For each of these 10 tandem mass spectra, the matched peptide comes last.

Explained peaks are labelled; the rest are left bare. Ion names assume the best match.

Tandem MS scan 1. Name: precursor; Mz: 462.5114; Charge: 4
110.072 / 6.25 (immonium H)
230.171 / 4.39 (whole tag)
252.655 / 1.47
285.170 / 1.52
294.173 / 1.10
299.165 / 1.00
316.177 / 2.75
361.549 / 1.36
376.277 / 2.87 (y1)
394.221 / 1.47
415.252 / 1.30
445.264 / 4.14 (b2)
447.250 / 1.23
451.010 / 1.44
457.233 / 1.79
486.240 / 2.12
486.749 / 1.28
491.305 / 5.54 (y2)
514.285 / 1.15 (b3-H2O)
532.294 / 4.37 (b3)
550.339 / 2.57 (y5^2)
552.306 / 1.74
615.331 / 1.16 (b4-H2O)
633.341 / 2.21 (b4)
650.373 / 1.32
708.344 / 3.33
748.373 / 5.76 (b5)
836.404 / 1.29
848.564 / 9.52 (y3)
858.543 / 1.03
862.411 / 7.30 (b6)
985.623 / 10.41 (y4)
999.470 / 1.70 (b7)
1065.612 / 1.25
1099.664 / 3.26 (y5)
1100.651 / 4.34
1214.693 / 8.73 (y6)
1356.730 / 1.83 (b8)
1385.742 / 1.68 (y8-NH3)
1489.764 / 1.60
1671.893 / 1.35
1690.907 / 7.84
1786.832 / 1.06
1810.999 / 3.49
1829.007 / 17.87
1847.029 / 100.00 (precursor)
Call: [TMT6plex]-TNSTN[Deamidated]NHK[TMT6plex]DK[TMT6plex] 0.98
Intensity explained: 73%
Cleavages seen: 8 of 9
Species: Mus musculus

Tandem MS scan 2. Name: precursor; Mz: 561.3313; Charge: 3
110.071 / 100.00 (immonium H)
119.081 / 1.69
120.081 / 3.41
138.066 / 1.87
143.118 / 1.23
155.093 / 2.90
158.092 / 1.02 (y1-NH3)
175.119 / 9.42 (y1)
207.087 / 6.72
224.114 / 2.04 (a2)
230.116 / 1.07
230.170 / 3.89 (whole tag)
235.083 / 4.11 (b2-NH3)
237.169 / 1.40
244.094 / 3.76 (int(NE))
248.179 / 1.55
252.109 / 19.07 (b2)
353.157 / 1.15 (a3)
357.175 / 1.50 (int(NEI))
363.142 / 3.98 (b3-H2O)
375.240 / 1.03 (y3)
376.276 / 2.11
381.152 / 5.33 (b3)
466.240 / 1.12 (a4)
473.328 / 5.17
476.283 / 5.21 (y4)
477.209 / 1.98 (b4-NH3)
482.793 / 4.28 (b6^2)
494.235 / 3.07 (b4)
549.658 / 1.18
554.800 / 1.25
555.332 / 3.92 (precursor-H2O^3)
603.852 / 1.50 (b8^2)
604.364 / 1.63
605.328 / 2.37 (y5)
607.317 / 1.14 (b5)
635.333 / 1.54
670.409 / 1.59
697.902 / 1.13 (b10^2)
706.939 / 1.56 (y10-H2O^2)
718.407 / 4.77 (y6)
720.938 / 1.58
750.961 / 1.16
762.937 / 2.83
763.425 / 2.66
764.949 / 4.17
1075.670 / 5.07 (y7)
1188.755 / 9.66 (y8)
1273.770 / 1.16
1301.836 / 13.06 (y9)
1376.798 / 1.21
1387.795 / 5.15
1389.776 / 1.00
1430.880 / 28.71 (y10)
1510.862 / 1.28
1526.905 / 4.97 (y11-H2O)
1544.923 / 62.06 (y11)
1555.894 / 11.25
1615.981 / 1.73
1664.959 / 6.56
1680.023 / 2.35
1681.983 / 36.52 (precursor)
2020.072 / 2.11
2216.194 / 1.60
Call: HNEIIK[TMT6plex]LETSIR 0.99
Intensity explained: 81%
Cleavages seen: 11 of 11
Species: Mus musculus

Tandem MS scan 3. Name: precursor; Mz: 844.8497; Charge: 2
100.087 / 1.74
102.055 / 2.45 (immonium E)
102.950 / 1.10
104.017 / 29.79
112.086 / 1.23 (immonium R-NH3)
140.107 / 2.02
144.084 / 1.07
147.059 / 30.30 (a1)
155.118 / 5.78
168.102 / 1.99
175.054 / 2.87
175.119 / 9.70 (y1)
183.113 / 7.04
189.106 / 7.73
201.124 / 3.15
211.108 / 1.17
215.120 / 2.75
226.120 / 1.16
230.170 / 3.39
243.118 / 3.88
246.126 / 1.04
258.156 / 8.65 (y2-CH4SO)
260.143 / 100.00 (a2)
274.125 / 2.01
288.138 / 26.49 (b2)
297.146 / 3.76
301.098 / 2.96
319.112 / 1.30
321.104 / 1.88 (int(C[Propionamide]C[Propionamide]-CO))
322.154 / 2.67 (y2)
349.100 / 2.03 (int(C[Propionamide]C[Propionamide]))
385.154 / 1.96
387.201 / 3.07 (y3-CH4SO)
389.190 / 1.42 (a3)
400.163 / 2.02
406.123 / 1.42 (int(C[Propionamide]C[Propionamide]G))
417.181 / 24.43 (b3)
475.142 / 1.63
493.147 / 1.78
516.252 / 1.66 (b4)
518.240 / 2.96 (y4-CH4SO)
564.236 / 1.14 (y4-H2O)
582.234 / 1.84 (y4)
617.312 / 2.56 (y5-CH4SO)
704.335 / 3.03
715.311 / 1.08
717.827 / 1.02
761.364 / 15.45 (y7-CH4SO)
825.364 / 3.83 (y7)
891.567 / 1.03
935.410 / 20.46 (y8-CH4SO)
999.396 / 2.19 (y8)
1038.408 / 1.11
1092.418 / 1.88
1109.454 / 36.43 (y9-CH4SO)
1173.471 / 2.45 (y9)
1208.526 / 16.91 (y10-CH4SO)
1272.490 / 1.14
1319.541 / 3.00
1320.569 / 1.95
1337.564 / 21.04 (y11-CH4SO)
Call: C[Propionamide]IEVC[Propionamide]C[Propionamide]GSVMEM[Oxidation]R 0.90; C[Propionamide]IEVC[Propionamide]C[Propionamide]GSVM[Oxidation]EMR 0.05
Intensity explained: 76%
Cleavages seen: 8 of 12
Species: Mus musculus

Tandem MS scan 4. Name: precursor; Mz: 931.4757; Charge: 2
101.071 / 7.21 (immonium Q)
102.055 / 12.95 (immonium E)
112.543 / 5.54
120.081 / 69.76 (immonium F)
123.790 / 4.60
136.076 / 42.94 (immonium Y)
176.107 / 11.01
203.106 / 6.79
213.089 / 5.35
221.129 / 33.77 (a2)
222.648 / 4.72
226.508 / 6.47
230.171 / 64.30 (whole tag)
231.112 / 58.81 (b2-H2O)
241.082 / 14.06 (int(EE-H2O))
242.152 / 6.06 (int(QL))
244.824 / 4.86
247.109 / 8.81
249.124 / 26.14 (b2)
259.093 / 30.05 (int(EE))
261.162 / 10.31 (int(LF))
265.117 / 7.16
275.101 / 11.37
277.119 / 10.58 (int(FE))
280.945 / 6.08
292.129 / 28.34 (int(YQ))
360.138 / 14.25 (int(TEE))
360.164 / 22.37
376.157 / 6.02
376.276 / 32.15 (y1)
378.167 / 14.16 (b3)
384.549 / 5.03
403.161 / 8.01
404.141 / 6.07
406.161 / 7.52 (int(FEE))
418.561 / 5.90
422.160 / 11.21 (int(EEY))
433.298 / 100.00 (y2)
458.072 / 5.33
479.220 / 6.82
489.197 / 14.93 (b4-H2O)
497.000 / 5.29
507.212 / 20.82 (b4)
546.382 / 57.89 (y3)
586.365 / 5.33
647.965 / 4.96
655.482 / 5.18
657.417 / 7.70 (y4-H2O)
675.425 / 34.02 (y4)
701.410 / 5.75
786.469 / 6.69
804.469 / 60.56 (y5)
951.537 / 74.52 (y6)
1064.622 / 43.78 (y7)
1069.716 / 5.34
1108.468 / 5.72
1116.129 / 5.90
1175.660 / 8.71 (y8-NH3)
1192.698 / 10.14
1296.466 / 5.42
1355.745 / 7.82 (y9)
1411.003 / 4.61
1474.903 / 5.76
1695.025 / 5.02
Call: FTEEYQLFEELGK[TMT6plex] 0.99
Intensity explained: 80%
Cleavages seen: 10 of 12
Species: Mus musculus

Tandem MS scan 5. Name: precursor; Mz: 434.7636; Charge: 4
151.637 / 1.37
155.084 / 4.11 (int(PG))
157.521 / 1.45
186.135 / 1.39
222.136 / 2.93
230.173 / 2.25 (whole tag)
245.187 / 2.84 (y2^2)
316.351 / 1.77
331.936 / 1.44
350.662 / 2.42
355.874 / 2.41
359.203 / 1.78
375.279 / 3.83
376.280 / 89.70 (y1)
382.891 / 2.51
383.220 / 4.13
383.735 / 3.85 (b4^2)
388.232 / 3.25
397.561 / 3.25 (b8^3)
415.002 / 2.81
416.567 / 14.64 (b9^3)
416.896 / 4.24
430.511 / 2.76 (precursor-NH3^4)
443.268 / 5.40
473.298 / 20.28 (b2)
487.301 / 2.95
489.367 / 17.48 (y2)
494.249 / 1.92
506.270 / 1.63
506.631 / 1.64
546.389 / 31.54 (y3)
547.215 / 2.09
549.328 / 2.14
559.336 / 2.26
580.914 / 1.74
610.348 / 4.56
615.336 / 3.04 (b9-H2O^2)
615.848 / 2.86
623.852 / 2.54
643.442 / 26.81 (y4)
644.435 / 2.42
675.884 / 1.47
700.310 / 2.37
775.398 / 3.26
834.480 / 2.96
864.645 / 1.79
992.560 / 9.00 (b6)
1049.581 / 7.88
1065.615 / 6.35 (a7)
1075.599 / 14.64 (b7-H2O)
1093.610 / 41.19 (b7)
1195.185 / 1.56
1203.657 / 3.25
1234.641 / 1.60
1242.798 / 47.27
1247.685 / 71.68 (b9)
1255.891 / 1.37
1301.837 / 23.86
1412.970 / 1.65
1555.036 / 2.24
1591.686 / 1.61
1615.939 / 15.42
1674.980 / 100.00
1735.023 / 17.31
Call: K[TMT6plex]DHRPETPGIK[TMT6plex] 0.85; something else 0.15
Intensity explained: 54%
Cleavages seen: 7 of 10
Species: Mus musculus

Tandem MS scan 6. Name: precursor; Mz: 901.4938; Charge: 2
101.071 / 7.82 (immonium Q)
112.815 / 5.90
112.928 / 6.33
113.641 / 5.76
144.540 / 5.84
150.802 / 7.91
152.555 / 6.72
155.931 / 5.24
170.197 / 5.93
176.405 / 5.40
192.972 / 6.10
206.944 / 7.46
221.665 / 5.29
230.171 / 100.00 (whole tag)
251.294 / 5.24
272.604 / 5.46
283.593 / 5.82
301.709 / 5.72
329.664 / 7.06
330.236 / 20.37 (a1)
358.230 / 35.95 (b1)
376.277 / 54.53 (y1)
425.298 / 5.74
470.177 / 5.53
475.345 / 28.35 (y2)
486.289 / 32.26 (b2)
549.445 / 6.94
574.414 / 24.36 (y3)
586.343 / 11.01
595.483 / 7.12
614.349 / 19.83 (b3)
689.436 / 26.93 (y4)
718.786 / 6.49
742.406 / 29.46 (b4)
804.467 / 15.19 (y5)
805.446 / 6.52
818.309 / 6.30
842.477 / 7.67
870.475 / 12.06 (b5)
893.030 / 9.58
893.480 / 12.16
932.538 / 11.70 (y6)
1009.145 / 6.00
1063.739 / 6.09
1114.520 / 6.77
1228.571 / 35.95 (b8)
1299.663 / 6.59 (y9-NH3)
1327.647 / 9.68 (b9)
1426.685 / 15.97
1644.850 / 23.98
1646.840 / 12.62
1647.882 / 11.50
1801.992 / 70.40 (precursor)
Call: [TMT6plex]-QQQQQQN[Deamidated]DVVK[TMT6plex] 0.98
Intensity explained: 67%
Cleavages seen: 10 of 10
Species: Mus musculus

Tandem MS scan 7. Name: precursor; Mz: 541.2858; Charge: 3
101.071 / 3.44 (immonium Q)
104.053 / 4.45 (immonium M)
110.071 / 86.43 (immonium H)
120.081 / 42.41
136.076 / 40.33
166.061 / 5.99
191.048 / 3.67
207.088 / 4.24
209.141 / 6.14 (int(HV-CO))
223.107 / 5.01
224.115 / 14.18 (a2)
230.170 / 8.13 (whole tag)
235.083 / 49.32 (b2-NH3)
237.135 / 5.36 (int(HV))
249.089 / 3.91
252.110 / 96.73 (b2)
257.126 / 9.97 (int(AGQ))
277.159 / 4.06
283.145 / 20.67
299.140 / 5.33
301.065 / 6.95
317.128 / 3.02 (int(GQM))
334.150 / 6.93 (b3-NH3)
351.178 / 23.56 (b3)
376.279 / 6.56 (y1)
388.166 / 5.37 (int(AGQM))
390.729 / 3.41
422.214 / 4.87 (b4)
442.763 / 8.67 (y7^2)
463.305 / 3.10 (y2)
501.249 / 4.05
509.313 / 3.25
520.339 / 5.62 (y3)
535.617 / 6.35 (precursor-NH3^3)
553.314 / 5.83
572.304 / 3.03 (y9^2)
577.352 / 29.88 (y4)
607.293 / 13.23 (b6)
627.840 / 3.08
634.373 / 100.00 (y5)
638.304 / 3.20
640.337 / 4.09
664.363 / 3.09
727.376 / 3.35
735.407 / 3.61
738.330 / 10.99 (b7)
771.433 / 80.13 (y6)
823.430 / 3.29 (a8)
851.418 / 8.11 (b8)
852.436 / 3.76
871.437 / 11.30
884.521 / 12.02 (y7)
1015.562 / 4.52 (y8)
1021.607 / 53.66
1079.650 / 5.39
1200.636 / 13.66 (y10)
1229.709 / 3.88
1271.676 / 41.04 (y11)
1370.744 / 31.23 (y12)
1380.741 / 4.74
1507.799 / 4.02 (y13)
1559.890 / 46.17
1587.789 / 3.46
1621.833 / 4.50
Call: NHVAGQMLHGGGSK[TMT6plex] 0.99
Intensity explained: 69%
Cleavages seen: 13 of 13
Species: Mus musculus

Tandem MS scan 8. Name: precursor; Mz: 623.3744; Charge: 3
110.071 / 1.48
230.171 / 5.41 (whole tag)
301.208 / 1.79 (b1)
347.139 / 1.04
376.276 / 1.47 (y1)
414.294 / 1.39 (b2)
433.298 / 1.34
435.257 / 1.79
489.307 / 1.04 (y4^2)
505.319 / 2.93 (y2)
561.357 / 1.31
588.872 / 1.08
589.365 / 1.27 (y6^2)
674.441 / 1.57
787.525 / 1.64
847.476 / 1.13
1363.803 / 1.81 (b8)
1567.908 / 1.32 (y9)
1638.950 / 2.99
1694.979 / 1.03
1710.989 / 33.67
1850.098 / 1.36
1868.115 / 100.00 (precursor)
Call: [TMT6plex]-ALYNSIK[TMT6plex]N[Deamidated]EK[TMT6plex] 0.85; something else 0.15
Intensity explained: 70%
Cleavages seen: 6 of 9
Species: Mus musculus

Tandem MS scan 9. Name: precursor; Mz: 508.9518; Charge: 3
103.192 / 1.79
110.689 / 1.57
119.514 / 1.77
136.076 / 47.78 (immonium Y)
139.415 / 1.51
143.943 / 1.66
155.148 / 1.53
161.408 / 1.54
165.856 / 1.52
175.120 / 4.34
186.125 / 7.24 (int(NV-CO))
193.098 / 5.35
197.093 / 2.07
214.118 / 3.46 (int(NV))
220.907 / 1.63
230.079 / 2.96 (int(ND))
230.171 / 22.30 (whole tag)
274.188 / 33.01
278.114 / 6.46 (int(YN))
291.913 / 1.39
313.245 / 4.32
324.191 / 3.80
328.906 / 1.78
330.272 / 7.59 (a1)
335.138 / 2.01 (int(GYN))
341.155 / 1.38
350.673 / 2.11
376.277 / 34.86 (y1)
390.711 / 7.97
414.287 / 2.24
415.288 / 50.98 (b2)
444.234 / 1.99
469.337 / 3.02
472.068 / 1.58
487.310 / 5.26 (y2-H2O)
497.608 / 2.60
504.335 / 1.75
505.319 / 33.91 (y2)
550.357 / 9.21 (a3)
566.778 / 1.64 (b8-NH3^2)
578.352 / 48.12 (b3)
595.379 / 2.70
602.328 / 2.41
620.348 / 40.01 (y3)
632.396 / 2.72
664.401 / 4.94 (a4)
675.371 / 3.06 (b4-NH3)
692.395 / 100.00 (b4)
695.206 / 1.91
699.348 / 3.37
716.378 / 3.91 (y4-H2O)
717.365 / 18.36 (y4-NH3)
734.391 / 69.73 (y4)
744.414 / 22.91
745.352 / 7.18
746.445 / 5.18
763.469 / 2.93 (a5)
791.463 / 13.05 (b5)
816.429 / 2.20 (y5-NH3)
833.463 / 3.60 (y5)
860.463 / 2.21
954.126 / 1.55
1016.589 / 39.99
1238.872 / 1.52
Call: K[TMT6plex]GYNVNDEK[TMT6plex] 0.95
Intensity explained: 74%
Cleavages seen: 7 of 8
Species: Mus musculus

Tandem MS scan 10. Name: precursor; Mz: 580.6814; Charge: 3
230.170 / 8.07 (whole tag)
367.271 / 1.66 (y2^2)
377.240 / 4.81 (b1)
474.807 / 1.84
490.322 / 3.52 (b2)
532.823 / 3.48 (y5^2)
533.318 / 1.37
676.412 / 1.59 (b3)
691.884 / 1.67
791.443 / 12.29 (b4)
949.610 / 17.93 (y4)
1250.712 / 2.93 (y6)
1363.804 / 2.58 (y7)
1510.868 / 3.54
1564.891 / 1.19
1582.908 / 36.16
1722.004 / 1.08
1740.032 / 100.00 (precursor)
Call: [TMT6plex]-FIWN[Deamidated]SEK[TMT6plex]K[TMT6plex] 0.99
Intensity explained: 77%
Cleavages seen: 5 of 7
Species: Mus musculus

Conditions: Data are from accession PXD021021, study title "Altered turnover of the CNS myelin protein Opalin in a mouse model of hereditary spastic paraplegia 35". The analysed material came from Mus musculus. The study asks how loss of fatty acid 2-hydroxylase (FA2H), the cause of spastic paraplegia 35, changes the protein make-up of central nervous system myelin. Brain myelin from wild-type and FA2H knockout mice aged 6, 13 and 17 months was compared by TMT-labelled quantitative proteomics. Protease used: trypsin. Spectra from LTQ Orbitrap Velos. Processing: isotope clusters collapsed and converted to charge 1; other peaks left as measured.